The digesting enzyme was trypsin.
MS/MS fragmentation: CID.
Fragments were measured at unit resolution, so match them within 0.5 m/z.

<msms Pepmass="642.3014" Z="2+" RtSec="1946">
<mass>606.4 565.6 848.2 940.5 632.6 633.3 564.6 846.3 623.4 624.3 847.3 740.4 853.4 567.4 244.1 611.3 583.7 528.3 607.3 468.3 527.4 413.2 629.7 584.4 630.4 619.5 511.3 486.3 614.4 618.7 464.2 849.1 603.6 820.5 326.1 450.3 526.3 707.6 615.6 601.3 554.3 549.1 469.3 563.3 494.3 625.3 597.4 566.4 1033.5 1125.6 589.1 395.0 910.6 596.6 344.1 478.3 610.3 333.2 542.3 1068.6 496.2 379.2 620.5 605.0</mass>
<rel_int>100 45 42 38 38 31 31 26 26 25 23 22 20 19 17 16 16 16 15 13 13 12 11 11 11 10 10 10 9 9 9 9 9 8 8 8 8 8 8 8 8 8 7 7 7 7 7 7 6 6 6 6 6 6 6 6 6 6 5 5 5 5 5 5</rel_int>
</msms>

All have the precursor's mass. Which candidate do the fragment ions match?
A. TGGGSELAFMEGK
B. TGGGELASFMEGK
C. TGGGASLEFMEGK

C (TGGGASLEFMEGK). Ion matches (b and y): 7 for A, 7 for B and 11 for C.

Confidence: 0.99
Fragment matches:
940.5	y8
633.3	precursor-H2O++
740.4	y6
853.4	y7
611.3	y5
413.2	b6-H2O
464.2	y4
820.5	b9
326.1	b5-H2O
526.3	b7-H2O
563.3	y11++
1125.6	y11
344.1	b5
333.2	y3
1068.6	y10